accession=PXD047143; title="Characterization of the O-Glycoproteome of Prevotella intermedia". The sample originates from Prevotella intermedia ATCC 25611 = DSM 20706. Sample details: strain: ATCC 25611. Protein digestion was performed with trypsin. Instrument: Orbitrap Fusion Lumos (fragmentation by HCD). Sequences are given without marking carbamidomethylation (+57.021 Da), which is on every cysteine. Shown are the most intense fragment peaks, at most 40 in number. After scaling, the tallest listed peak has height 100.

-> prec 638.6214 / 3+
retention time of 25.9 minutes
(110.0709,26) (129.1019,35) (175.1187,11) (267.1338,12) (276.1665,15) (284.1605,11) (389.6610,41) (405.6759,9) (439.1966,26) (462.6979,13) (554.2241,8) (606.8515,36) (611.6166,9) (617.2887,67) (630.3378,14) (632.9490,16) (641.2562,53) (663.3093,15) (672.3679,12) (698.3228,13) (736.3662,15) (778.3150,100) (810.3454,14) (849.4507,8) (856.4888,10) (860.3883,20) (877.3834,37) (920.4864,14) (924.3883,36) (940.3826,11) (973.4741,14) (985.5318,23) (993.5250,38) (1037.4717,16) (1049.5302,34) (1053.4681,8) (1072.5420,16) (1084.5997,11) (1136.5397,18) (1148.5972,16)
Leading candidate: TREEFM(+15.99)NLVHSDTM(+31.99)R (highly likely, 90%)
Mods: oxidation on M6 and dioxidation on M14 | Formula: C77H124N24O29S2 | Theoretical neutral mass: 1912.8407 Da | Intensity explained: 62% | Taxon: Prevotella intermedia | Measured neutral mass: 1912.842 Da
Peak assignments: y6 = 778.3150; p-CH4SO^3 = 617.2887; y5 = 641.2562; y6^2 = 389.6610; y7 = 877.3834; b7 = 924.3883; immonium H = 110.0709; y3 = 439.1966; b7-CH4SO = 860.3883; b9 = 1136.5397; p-NH3^3 = 632.9490; b8 = 1037.4717; b9-CH4SO = 1072.5420; b5 = 663.3093; b6 = 810.3454; b8-CH4SO = 973.4741; b7^2 = 462.6979; y1 = 175.1187; b6^2 = 405.6759; y4 = 554.2241